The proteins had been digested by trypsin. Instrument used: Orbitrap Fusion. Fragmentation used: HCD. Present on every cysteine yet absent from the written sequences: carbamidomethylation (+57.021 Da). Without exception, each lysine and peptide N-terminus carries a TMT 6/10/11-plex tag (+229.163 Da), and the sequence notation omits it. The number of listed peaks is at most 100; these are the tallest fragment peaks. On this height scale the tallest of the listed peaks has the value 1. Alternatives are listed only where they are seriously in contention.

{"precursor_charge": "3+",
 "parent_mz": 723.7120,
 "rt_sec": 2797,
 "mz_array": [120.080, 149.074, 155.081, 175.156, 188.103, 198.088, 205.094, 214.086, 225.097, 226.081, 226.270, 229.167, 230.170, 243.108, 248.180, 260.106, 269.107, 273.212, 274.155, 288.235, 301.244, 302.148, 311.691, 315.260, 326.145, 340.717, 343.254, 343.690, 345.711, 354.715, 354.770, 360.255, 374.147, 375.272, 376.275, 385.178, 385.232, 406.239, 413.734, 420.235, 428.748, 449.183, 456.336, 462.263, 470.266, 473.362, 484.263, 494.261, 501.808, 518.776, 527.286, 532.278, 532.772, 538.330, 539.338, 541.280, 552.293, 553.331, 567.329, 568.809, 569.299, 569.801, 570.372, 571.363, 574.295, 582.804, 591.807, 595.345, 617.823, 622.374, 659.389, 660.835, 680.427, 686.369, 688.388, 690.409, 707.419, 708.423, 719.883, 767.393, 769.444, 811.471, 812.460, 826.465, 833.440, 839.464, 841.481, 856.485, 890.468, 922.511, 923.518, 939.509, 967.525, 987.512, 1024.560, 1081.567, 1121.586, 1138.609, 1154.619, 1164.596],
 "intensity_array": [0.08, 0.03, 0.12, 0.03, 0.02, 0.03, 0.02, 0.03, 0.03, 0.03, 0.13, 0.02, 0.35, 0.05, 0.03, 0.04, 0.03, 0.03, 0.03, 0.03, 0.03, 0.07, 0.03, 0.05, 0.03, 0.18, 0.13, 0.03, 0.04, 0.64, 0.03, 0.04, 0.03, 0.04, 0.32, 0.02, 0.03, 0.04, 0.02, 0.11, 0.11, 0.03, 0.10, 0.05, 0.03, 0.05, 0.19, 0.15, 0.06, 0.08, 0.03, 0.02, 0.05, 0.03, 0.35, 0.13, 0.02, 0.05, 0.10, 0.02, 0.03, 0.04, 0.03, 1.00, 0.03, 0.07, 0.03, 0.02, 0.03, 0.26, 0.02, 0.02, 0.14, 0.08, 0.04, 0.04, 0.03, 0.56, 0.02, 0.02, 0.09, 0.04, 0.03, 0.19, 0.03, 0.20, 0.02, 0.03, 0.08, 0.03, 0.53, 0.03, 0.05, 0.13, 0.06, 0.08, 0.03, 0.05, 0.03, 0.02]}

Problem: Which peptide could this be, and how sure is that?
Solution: LLDHMQNTPGFM[+15.9949]YK (0.99)

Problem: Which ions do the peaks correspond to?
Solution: 120.080 = F immonium, 155.081 = int(PG), 230.170 = cleaved tag, 243.108 = int(QN), 260.106 = int(MQ), 269.107 = int(HM), 302.148 = int(PGF), 311.691 = y3-CH4SO++, 315.260 = a1+, 343.254 = b1+, 343.690 = y3++, 345.711 = b4-H2O++, 354.715 = b4++, 374.147 = int(MQN), 376.275 = y1+, 420.235 = b5++, 449.183 = int(PGFM[+15.9949]), 456.336 = b2+, 462.263 = y6-CH4SO++, 484.263 = b6++, 494.261 = y6++, 532.278 = b7-H2O++, 532.772 = b7-NH3++, 539.338 = y2+, 541.280 = b7++, 571.363 = b3+, 582.804 = b8-H2O++, 591.807 = b8++, 622.374 = y3-CH4SO+, 680.427 = a4+, 686.369 = y3+, 690.409 = b4-H2O+, 708.423 = b4+, 769.444 = y4-CH4SO+, 811.471 = a5+, 826.465 = y5-CH4SO+, 833.440 = y4+, 839.464 = b5+, 890.468 = y5+, 923.518 = y6-CH4SO+, 967.525 = b6+, 987.512 = y6+, 1024.560 = y7-CH4SO+, 1081.567 = b7+, 1138.609 = y8-CH4SO+, 1164.596 = b8-H2O+